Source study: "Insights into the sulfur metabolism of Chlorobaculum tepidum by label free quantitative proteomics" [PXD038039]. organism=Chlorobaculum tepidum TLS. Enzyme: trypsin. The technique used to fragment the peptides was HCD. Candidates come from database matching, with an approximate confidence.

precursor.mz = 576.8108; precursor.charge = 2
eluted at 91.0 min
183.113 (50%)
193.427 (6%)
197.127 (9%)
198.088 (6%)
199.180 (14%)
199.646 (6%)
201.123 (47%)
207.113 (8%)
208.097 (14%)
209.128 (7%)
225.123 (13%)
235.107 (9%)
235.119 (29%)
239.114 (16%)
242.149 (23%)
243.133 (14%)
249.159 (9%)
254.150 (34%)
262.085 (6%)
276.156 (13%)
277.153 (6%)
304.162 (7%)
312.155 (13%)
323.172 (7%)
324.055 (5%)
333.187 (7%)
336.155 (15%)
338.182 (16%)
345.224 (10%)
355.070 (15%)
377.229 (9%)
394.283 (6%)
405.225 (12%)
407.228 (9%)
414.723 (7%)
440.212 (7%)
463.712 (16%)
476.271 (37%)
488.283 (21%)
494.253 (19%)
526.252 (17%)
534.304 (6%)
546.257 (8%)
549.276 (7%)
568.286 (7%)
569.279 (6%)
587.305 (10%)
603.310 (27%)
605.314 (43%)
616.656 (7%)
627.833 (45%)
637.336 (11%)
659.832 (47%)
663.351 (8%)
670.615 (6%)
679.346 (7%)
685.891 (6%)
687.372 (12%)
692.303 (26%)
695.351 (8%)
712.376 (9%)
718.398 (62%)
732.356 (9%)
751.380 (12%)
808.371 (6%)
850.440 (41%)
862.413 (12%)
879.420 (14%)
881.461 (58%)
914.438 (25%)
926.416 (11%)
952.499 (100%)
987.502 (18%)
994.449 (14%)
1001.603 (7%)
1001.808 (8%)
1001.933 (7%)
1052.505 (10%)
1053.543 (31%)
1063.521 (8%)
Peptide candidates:
1. VTAYIESLEK 99%
Calculated mass: 1151.6074 Da
Error: -0.3 ppm
Intensity explained: 37%
Bond coverage: 7 of 9
Organism: Chlorobaculum tepidum
Residues the ladder does not order: S7-L8, E9-K10
Annotated peaks:
- b2-H2O, 183.11
- b2, 201.12
- b3-H2O, 254.15
- y2, 276.16
- int TAY, 336.16
- y4, 476.27
- y5-H2O, 587.31
- y5, 605.31
- y6, 718.40
- y7, 881.46
- y8, 952.50
- y9, 1053.54